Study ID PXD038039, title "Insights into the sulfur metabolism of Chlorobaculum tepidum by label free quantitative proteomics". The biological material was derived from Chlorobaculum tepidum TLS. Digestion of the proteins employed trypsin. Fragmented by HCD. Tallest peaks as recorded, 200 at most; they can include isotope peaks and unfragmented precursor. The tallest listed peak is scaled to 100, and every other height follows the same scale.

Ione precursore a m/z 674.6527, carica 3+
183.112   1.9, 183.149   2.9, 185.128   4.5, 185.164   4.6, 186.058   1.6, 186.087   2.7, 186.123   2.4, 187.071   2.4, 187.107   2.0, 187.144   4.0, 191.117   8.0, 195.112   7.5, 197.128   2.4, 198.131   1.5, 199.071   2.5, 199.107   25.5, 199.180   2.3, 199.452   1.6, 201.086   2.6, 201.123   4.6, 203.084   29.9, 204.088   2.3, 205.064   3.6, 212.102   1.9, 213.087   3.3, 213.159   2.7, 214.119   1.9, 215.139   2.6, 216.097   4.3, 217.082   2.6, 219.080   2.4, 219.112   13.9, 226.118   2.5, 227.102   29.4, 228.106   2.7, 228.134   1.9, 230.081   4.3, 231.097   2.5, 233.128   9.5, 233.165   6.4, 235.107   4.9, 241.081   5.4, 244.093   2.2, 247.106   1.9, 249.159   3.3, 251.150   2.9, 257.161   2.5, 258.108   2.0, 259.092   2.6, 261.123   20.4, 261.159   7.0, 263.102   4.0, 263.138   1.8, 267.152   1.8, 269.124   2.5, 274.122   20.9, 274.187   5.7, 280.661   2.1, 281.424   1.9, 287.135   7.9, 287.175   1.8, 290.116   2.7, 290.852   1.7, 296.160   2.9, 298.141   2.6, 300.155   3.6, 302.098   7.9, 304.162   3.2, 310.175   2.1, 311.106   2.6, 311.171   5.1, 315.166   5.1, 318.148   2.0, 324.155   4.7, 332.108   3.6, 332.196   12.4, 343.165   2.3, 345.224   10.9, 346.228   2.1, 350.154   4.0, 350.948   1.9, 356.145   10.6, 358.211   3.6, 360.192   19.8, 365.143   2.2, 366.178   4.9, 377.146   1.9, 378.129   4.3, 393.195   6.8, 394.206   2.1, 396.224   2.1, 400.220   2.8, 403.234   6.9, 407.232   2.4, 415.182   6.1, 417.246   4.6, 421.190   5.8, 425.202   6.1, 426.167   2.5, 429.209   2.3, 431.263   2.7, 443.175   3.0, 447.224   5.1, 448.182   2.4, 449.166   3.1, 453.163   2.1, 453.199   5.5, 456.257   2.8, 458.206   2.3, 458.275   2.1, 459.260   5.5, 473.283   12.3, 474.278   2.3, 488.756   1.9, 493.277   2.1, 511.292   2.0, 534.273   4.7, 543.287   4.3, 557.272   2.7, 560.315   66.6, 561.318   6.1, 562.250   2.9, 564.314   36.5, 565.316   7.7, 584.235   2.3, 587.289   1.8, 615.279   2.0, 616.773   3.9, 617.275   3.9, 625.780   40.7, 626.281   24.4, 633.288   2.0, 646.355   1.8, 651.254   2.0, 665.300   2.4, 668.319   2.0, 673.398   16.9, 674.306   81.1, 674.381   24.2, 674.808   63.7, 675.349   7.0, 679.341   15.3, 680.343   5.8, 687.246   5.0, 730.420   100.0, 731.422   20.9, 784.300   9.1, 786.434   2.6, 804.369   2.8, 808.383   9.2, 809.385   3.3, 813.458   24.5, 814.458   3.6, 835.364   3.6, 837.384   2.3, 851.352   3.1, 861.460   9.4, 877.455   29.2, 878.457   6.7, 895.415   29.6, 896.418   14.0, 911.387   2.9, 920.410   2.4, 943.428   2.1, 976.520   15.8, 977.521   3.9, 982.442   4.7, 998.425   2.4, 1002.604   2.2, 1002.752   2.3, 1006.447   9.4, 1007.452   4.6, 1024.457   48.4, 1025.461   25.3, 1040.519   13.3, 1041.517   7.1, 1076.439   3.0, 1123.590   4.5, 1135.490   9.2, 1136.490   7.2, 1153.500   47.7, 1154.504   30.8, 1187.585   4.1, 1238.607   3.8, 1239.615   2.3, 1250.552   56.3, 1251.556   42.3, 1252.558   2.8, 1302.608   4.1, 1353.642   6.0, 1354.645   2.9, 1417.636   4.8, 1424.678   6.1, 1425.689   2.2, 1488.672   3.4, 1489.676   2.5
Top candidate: AMAFLADDFYM[+15.9949]GLSQAVR, firm, 99%
Mods: oxidation on M11; Theoretical neutral mass: 2020.9387 Da; Backbone bonds with an ion: 14 of 17; Protein's organism: Chlorobaculum tepidum; Residues the ladder does not order: A1-M2, G12-L13, V17-R18
Peaks accounted for: y2 at 274.187 | y3 at 345.224 | y4 at 473.283 | y5 at 560.315 | y5^2 at 280.661 | y7 at 730.420 | y8 at 877.455 | y9 at 1040.519 | y10 at 1187.585 | y11 at 1302.608 | y12 at 1417.636 | y13 at 1488.672 | b2 at 203.084 | b3 at 274.122 | b4 at 421.190 | b5 at 534.273 | b8 at 835.364 | y2-NH3 at 257.161 | y4-NH3 at 456.257 | y5-NH3 at 543.287 | y8-CH4SO at 813.458 | y9-CH4SO at 976.520 | y10-CH4SO at 1123.590 | y11-CH4SO at 1238.607 | y12-CH4SO at 1353.642 | y13-CH4SO at 1424.678 | a4 at 393.195 | int. SQA-H2O at 269.124 | int. SQA at 287.135 | int. LAD at 300.155 | int. ADD at 302.098 | int. M[+15.9949]GL at 318.148 | int. AFL at 332.196 | int. MAF at 350.154 | int. DDF at 378.129 | int. LSQA at 400.220 | int. AFLA at 403.234 | int. LADD at 415.182 | int. DFY at 426.167 | int. FLAD at 447.224 | int. ADDF at 449.166 | b2 iso1 at 204.088 | y3 iso1 at 346.228 | y5 iso1 at 561.318 | y7 iso1 at 731.422 | y8-CH4SO iso1 at 814.458 | y8 iso1 at 878.457 | y9-CH4SO iso1 at 977.521 | y9 iso1 at 1041.517 | y11-CH4SO iso1 at 1239.615 | y12-CH4SO iso1 at 1354.645 | y13-CH4SO iso1 at 1425.689 | y13 iso1 at 1489.676